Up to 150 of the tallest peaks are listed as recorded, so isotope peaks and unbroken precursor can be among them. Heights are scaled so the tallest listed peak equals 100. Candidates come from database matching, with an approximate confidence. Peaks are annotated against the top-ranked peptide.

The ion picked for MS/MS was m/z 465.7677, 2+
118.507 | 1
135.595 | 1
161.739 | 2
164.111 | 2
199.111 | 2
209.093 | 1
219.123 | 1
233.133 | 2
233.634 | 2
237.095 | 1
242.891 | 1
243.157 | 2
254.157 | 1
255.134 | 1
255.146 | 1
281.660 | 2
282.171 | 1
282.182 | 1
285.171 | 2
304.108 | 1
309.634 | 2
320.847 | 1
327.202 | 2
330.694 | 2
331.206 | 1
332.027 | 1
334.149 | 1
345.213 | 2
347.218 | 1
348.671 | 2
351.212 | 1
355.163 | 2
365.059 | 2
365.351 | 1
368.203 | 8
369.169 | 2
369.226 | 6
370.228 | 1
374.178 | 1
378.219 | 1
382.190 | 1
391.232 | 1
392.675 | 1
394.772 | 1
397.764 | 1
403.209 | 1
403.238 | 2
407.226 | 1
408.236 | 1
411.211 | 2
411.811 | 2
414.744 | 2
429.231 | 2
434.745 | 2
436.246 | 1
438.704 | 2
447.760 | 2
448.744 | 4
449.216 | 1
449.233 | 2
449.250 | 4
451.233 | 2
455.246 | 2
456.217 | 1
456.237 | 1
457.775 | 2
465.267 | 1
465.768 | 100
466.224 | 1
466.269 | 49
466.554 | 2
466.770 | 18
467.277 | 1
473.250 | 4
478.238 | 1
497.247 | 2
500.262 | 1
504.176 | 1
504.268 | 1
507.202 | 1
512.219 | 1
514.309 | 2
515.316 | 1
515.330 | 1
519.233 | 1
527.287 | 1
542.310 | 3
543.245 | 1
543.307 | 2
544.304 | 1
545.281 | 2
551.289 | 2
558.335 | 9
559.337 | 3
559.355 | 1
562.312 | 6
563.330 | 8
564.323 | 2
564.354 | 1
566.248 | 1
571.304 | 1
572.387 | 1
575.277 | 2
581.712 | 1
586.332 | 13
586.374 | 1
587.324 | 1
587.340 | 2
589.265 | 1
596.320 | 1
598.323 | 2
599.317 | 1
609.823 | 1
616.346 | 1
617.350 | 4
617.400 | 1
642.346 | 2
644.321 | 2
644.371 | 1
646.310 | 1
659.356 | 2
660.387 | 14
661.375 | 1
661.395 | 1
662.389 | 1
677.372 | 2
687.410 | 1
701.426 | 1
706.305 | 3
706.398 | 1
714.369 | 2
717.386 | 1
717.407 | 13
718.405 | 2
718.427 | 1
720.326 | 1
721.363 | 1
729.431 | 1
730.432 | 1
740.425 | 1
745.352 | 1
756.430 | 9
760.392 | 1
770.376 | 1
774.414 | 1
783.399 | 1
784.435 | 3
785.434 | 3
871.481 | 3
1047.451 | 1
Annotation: 465.768 precursor^2+; 466.269 precursor^2+ 13C; 466.770 precursor^2+ 13C2; 660.387 y6; 717.407 y7; 756.430 b7; 563.330 y5; 368.203 b3; 562.312 b5; 369.226 y3; 330.694 y6^2+; 281.660 b5^2+; 243.157 a2; 545.281 b5-NH3; 659.356 b6; 642.346 b6-NH3; 233.133 b4^2+; 718.405 y7 13C; 282.171 y5^2+; 255.146 y2-NH3; 661.395 y6 13C; 370.228 y3 13C
Ranked matches:
  [Carbamidomethyl]-RGPPPPPR (favoured)
Neutral mass: 929.521 Da

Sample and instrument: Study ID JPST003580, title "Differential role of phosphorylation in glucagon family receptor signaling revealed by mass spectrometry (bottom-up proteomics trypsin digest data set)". The sample under study is from Homo sapiens. The sample: strain: FreeStyle 293-F; material: cells; treatment: vehicle (DMSO); time: 10 min. Proteins were subjected to digestion with trypsin.